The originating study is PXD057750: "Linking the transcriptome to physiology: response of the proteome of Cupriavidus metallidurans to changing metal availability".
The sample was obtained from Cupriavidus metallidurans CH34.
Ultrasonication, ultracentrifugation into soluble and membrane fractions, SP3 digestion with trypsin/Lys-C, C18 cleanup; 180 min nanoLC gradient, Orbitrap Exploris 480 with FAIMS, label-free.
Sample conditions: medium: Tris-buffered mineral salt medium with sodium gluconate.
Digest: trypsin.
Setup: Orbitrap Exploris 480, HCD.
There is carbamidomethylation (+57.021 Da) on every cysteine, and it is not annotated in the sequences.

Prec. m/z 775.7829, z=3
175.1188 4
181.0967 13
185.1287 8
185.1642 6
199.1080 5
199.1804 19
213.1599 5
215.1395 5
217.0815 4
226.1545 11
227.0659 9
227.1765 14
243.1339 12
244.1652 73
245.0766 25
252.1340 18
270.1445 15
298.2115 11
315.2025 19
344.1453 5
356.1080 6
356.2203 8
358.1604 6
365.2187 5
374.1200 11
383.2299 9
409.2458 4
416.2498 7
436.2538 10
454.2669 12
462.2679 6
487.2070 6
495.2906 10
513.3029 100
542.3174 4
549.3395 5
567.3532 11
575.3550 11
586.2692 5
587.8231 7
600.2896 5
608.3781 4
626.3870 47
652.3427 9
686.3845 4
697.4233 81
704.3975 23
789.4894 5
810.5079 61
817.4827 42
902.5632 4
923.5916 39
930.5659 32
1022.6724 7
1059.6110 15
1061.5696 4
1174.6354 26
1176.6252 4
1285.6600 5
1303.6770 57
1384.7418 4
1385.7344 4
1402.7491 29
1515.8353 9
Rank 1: KFSVLELIEDEVLLALPTAPK [almost certain, 99%]
Modifications: none
Elemental formula: C109H181N23O32
Monoisotopic mass: 2324.3243 Da
Mass error: +1.1 ppm
Share of listed intensity explained: 93%
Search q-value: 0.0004
Organism: Cupriavidus metallidurans
Ion assignments:
175.1188 4 none
181.0967 13 internal-PT-H2O
185.1287 8 internal-LA
185.1642 6 internal-VL-CO
199.1080 5 internal-PT
199.1804 19 internal-LI-CO
213.1599 5 internal-VL
215.1395 5 internal-LE-CO
217.0815 4 internal-ED-CO
226.1545 11 y(2)-H2O
227.0659 9 internal-ED-H2O
227.1765 14 internal-LI
243.1339 12 internal-LE
244.1652 73 y(2)
245.0766 25 internal-ED
252.1340 18 internal-PTA-H2O
270.1445 15 internal-PTA
298.2115 11 internal-LLA
315.2025 19 y(3)
344.1453 5 internal-DEV
356.1080 6 internal-EDE-H2O
356.2203 8 internal-LEL
358.1604 6 internal-IED
365.2187 5 none
374.1200 11 internal-EDE
383.2299 9 internal-ALPT
409.2458 4 b(7)(2+)
416.2498 7 y(4)
436.2538 10 none
454.2669 12 none
462.2679 6 b(4)
487.2070 6 internal-IEDE
495.2906 10 y(5)-H2O
513.3029 100 y(5)
542.3174 4 none
549.3395 5 none
567.3532 11 y(11)-H2O(2+)
575.3550 11 b(5)
586.2692 5 none
587.8231 7 b(10)(2+)
600.2896 5 none
608.3781 4 y(6)-H2O
626.3870 47 y(6)
652.3427 9 b(11)(2+)
686.3845 4 b(6)-H2O
697.4233 81 y(7)
704.3975 23 b(6)
789.4894 5 a(7)
810.5079 61 y(8)
817.4827 42 b(7)
902.5632 4 none
923.5916 39 y(9)
930.5659 32 b(8)
1022.6724 7 none
1059.6110 15 b(9)
1061.5696 4 none
1174.6354 26 b(10)
1176.6252 4 none
1285.6600 5 b(11)-H2O
1303.6770 57 b(11)
1384.7418 4 b(12)-H2O
1385.7344 4 b(12)-H2O iso1
1402.7491 29 b(12)
1515.8353 9 b(13)